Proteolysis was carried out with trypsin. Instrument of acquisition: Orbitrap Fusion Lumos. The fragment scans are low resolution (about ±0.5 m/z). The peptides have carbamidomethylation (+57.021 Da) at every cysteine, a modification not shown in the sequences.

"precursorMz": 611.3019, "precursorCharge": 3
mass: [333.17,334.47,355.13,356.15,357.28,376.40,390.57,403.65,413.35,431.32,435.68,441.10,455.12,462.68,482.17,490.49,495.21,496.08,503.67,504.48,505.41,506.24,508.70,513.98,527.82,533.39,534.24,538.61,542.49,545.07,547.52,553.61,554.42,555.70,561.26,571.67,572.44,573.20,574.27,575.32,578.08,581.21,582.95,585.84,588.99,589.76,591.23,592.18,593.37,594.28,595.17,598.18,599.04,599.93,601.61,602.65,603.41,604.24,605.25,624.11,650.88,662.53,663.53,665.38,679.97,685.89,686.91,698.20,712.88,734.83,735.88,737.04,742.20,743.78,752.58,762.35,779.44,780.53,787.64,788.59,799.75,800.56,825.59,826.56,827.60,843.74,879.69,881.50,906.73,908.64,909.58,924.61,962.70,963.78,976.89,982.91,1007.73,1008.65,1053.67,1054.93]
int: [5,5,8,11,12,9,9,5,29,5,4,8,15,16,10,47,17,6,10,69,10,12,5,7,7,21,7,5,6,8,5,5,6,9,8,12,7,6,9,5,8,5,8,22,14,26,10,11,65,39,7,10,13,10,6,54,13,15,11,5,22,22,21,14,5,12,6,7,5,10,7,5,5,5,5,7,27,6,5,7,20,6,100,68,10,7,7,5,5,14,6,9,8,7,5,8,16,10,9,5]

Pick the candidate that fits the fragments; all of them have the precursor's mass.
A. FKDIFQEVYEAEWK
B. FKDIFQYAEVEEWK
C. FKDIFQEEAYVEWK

Selected: A, FKDIFQEVYEAEWK. For the b and y ions, the match counts are 19 for A, 11 for B and 15 for C.

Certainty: very strong
Peak assignments:
ion	m/z
b6^2	390.57
y6^2	413.35
b7^2	455.12
b4 or b8^2	504.48
y4	533.39
y4+i	534.24
y5	662.53
y6	825.59
y6+i	826.56
b7	908.64
b7+i	909.58
y7	924.61
b8	1007.73
b8+i	1008.65
y8	1053.67